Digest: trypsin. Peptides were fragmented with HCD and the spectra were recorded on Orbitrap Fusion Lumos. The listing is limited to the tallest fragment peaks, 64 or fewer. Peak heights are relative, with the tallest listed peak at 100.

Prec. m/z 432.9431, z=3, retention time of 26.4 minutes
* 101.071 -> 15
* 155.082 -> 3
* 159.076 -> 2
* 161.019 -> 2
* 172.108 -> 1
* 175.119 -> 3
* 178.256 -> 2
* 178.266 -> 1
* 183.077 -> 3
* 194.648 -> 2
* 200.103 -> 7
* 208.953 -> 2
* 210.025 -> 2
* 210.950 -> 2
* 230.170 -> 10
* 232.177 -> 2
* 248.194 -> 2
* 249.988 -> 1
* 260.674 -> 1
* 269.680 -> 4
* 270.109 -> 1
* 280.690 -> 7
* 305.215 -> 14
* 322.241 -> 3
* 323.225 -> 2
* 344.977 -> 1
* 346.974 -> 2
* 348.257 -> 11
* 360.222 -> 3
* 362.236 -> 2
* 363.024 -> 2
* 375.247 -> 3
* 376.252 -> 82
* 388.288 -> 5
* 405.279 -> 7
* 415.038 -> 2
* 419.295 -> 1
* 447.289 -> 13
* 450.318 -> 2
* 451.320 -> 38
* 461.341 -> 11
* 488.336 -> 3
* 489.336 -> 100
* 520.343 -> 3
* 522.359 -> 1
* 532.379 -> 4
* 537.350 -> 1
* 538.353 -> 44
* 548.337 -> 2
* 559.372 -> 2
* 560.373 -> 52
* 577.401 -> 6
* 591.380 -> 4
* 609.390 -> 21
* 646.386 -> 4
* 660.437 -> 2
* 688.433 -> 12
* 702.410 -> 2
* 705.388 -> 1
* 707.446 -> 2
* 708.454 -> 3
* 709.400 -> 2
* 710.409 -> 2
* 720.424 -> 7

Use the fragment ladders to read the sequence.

The precursor at m/z 432.9431 with charge 3+ has a neutral mass of 1295.807 Da.

For the y series, read from the C-terminus and start from water plus a proton (19.018):
y1 451.320: +432.302 = K(+304.21)
y2 538.353: +87.033 = S
y3 609.390: +71.037 = A
Gap between the last y ion and the whole peptide (MH+): 687.42 = a gap, left open

Take a proton (1.007) as the start and read the b series from the N-terminus:
b1 376.252: +375.245 = A with the terminal +304.21
b2 489.336: +113.084 = L/I
b3 560.373: +71.037 = A
b4 688.433: +128.060 = Q
Step from the last b ion to MH+ less water: 590.37 = a gap, left open

Match = (+304.21)-AIAQASK(+304.21), mass (calc.) = 1295.806 Da. These steps cannot tell L from I.

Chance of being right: 99%
Assigned peaks: 489.336 [b2], 376.252 [b1], 560.373 [b3], 538.353 [y2], 451.320 [y1], 609.390 [y3], 101.071 [immonium Q], 305.215 [whole tag], 688.433 [b4], 348.257 [a1], 461.341 [a2], 200.103 [AQ internal], 720.424 [y4-NH3], 269.680 [y2++], 591.380 [y3-H2O], 532.379 [a3], 360.222 [y4-H2O++], 520.343 [y2-H2O], 159.076 [AS internal], 660.437 [a4], 260.674 [y2-H2O++], 172.108 [AQ-CO internal]